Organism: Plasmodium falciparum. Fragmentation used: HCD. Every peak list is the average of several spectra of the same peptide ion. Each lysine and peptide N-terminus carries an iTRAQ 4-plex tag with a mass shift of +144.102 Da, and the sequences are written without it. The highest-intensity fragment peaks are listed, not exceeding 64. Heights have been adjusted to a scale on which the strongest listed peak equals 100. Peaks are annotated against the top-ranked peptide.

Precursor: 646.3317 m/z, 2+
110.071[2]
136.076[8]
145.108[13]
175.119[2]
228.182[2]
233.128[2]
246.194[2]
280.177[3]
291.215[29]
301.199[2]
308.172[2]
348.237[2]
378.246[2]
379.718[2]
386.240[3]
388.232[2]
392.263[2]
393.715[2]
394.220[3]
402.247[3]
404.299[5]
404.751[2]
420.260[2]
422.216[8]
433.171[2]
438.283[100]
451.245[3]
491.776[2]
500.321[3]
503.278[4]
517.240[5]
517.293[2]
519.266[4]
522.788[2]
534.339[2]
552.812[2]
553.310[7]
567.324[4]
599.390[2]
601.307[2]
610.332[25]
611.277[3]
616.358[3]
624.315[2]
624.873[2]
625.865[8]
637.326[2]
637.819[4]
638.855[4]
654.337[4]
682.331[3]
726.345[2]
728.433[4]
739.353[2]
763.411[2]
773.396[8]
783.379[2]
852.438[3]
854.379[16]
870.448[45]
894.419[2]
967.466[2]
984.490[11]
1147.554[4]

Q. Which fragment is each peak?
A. 291.215 y1, 438.283 y2, 553.310 y3, 610.332 y4, 773.396 y5, 870.448 y6, 984.490 y7, 308.172 b1, 422.216 b2, 519.266 b3, 682.331 b4, 739.353 b5, 854.379 b6, 852.438 y6-H2O, 967.466 y7-NH3, 280.177 a1, 394.220 a2, 654.337 a4, 637.326 p-H2O^2, 637.819 p-NH3^2, 433.171 PYGD internal, 136.076 immonium Y, 145.108 tag ion

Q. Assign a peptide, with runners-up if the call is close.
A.
  YNPYGDFK (confident)

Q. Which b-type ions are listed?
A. b1, b2, b3, b4, b5 and b6.

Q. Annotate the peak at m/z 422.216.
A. m/z 422.216 is b2: the first 2 residues (YN), charge 1+.

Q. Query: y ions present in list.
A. y1, y2, y3, y4, y5, y6 and y7.